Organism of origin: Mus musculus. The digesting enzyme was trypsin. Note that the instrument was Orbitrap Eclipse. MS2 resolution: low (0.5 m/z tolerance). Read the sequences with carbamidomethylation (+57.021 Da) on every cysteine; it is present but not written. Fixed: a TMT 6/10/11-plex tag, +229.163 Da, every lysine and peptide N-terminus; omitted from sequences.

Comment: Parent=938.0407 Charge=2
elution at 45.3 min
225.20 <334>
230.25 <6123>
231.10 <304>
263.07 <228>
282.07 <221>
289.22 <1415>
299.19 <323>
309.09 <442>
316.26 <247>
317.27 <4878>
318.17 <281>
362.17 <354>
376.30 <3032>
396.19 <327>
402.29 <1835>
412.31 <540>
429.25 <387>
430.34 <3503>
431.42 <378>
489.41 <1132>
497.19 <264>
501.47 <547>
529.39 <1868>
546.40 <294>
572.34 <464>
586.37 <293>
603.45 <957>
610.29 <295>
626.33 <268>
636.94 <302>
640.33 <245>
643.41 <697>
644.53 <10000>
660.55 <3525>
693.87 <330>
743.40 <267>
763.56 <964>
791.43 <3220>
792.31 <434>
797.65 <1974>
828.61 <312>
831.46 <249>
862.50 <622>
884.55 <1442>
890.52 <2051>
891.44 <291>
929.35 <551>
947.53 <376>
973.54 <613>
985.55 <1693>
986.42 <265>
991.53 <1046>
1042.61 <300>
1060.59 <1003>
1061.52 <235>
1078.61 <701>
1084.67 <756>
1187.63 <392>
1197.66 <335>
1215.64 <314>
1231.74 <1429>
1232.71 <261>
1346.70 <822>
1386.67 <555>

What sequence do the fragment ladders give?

Precursor: m/z 938.0407; charge: 2+; neutral mass: 1874.067 Da.

The y ladder begins at 19.018 (water plus a proton) and is read from the C-terminus:
y1 376.30: +357.28 = K(+229.16)
y2 489.41: +113.11 = L/I
y3 603.45: +114.04 = N
y4 660.55: +57.10 = G
y5 797.65: +137.10 = H
y6 884.55: +86.90 = S
y7 985.55: +101.00 = T
y8 1084.67: +99.12 = V
y9 1231.74: +147.07 = F
y10 1346.70: +114.96 = D
Gap from the last y ion to MH+: 528.37 = a gap (could be L/I + W, after taking off the terminal +229.16, in either order)

In the b series, reading runs from the N-terminus and begins at a proton (1.007):
b1 317.27: +316.26 = S with the terminal +229.16
b2 430.34: +113.07 = L/I
b3 529.39: +99.05 = V
b4 644.53: +115.14 = D
b5 791.43: +146.90 = F
b6 890.52: +99.09 = V
b7 991.53: +101.01 = T
b8 1078.61: +87.08 = S
b9 1215.64: +137.03 = H
b11 1386.67: +171.03 = a gap (could be G + N, in either order)
MH+ minus water minus the last b ion: 470.39 = a gap (could be K(+229.16) + L/I, in either order)

Matched to SIVDFVTSHGNIK, 1874.067 Da calc. These steps cannot tell L from I.

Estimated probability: 99%
Ion assignments:
mz,ion
644.53,b4
317.27,b1
660.55,y4
430.34,b2
791.43,b5
376.30,y1
890.52,b6
797.65,y5
529.39,b3
402.29,a2
985.55,y7
884.55,y6
1231.74,y9
289.22,a1
489.41,y2
991.53,b7
1060.59,b8-H2O
763.56,a5
603.45,y3
1346.70,y10
1084.67,y8
1078.61,b8
643.41,y4-NH3
973.54,b7-H2O
1386.67,b11
501.47,a3
412.31,b2-H2O
792.31,b5 iso1
431.42,b2 iso1
1197.66,b9-H2O
1215.64,b9
586.37,y3-NH3
891.44,b6 iso1
626.33,b4-H2O
986.42,y7 iso1
1232.71,y9 iso1
1061.52,b8-H2O iso1